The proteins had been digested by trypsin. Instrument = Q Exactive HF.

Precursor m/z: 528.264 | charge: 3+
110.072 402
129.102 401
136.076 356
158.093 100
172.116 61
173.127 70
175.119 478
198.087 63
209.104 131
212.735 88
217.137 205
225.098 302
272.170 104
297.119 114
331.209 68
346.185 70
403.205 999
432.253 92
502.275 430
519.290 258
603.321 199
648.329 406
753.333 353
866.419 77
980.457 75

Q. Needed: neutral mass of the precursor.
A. Result 1581.770 Da; calc: (m/z − 1.00728) × 3.

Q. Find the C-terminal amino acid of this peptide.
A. Arginine [R].

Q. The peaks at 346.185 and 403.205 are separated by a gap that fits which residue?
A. Taking the difference yields 57.020, in agreement with glycine (G), residue mass 57.021.

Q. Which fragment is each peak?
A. {"175.119": "y_1", "346.185": "y_3", "403.205": "y_4", "502.275": "y_5", "603.321": "y_6", "753.333": "b_7", "866.419": "b_8", "980.457": "b_9", "158.093": "y_1-NH3", "217.137": "a_2", "209.104": "internal AH", "110.072": "imm H"}

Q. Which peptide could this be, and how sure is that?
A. MLAHNGEINTVGGNR, 0.99